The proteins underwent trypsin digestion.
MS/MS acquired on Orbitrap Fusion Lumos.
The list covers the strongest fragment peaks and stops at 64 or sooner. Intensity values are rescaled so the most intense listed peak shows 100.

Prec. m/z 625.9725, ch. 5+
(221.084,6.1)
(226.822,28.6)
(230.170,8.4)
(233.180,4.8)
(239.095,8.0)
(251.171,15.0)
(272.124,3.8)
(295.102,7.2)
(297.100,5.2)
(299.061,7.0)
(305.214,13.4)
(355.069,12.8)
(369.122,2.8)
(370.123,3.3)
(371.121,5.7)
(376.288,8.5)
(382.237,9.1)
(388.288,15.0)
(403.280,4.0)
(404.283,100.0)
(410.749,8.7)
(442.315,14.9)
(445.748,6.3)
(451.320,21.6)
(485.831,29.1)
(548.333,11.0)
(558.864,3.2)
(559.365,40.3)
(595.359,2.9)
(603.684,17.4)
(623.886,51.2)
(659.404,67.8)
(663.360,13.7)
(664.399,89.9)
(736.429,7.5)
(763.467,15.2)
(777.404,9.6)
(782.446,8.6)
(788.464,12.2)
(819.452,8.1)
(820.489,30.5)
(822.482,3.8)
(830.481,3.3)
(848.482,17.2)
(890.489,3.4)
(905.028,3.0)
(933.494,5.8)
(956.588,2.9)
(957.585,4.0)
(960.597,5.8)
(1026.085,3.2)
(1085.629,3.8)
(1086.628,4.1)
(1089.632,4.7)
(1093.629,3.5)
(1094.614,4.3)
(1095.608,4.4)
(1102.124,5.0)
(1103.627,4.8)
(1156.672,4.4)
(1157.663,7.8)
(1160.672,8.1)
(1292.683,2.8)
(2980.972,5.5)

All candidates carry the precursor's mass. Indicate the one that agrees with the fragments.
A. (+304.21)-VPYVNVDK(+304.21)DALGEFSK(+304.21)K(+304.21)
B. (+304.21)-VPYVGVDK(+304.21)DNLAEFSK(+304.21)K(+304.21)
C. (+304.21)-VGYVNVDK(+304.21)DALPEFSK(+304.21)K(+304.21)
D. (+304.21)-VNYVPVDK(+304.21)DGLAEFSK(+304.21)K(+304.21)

Candidate B: (+304.21)-VPYVGVDK(+304.21)DNLAEFSK(+304.21)K(+304.21). Ion matches (b and y): 9 for A, 15 for B, 7 for C and 9 for D.

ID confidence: 99%
Ions assigned:
ion	m/z
GVD internal	272.124
cleaved tag	305.214
a1	376.288
b1	404.283
y2^2	442.315
y1	451.320
y3^2	485.831
DK(+304.21) internal	548.333
y4^2	559.365
y5^2	623.886
y6^2	659.404
DK(+304.21)D internal	663.360
b3	664.399
y11^3	736.429
b4	763.467
DK(+304.21)DN internal	777.404
y13^3	788.464
b5	820.489
y9^2	830.481
b10^2	848.482
b11^2	905.028